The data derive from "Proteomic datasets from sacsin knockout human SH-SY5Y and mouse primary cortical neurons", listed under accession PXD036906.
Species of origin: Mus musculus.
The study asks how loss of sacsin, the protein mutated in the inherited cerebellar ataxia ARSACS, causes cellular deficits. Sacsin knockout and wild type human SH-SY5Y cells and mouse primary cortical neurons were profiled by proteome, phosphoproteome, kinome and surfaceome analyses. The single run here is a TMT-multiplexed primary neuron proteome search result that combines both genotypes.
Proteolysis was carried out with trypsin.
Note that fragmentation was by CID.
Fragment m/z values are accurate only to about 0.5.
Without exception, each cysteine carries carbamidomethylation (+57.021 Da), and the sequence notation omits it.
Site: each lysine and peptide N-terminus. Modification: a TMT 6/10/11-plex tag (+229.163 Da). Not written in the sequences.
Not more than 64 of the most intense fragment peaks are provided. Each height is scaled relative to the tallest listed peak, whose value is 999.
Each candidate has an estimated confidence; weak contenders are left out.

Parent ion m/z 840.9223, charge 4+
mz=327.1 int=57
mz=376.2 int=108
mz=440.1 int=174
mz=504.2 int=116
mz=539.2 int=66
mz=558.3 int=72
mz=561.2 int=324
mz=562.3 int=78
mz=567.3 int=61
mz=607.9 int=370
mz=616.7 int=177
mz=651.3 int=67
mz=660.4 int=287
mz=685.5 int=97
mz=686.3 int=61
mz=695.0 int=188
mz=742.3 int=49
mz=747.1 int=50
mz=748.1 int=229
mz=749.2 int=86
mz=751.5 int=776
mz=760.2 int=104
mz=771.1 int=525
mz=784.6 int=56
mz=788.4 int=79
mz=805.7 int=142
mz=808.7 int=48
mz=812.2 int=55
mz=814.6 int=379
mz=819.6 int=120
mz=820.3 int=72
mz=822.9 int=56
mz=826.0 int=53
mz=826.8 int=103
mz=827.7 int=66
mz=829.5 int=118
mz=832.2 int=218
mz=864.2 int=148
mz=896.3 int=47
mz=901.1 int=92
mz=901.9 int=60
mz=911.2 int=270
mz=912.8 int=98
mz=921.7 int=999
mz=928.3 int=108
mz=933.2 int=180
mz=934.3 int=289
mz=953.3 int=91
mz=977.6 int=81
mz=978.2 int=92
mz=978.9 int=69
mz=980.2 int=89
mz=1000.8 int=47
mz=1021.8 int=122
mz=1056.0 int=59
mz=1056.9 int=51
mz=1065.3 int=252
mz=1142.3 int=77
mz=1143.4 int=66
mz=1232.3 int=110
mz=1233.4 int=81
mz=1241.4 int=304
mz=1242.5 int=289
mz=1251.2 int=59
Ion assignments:
- 376.2: y1
- 504.2: y2
- 561.2: y3
- 562.3: y3 isotope
- 660.4: y4
- 771.1: y13^2
- 812.2: b5
- 864.2: y15^2
- 911.2: b15^2
- 921.7: y16^2
- 978.2: y17^2
- 1021.8: y18^2
- 1056.0: y19-H2O^2
- 1065.3: y19^2
- 1232.3: b9
- 1233.4: b9 isotope
- 1251.2: b22^2
Hits:
* TAYSCYGTVSSLN(+0.98)GEPEQGVAVEAVGQK [likely]